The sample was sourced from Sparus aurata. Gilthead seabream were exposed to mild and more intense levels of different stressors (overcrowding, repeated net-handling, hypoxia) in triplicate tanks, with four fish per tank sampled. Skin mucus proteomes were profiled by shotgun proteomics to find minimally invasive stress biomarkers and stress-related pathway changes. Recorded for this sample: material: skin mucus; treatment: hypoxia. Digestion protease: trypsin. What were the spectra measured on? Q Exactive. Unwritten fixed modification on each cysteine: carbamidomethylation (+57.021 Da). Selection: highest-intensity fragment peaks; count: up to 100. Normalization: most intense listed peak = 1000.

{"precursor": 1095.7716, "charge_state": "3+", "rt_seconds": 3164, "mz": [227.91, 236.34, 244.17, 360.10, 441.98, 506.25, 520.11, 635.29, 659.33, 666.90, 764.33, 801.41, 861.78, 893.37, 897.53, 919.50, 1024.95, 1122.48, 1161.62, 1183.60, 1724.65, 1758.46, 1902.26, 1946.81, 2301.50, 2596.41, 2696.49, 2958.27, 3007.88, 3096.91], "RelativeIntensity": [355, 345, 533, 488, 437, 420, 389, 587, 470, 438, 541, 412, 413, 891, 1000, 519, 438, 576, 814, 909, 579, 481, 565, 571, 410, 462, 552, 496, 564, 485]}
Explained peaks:
360.10 int. DED
506.25 y4
635.29 y5
659.33 b6
764.33 y6
893.37 y7
1724.65 y14
Peptide candidates:
#1 TKEQATEADEDDEVDDEDEDLEEEEETK (weak, 60%)
Neutral mass: 3284.293 Da